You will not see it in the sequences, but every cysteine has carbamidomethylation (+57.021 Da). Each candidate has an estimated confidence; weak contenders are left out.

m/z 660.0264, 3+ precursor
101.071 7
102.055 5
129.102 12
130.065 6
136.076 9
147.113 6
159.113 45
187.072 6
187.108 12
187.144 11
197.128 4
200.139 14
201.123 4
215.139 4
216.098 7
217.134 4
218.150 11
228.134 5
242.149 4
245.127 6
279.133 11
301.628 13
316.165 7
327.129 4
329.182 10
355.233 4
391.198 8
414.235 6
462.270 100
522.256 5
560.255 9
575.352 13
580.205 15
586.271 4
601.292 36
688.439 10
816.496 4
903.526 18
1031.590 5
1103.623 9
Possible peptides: {"SVNLYAGELQSQLIPFAK": "near certain, 99%"}
Calculated monoisotopic mass: 1977.0571 Da | Bond coverage: 10 of 17 | Order taken from the database: S1-V2, N3-L4, Y5-L9, P15-F16
Fragment annotation: 147.11 y1, 218.15 y2, 462.27 y4, 575.35 y5, 688.44 y6, 816.50 y7, 903.53 y8, 1031.59 y9, 187.11 b2, 414.24 b4, 129.10 y1-H2O, 200.14 y2-H2O, 201.12 y2-NH3, 159.11 a2, 187.07 internal GE, 216.10 internal QS, 217.13 internal PF-CO, 228.13 internal NL, 242.15 internal LQ, 245.13 internal PF, 316.17 internal PFA, 329.18 internal LQS, 355.23 internal QLI, 391.20 internal NLY, 101.07 immonium Q, 102.06 immonium E, 136.08 immonium Y

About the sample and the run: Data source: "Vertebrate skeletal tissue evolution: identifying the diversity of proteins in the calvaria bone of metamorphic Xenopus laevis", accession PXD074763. The biological material was derived from Xenopus laevis. Conditions of this sample: material: calvaria bone (frontoparietal); time: stage NF60 (metamorphic tadpole). Protease used: trypsin. Acquired on Q Exactive HF-X. Note that fragments of known charge are reported as if singly charged.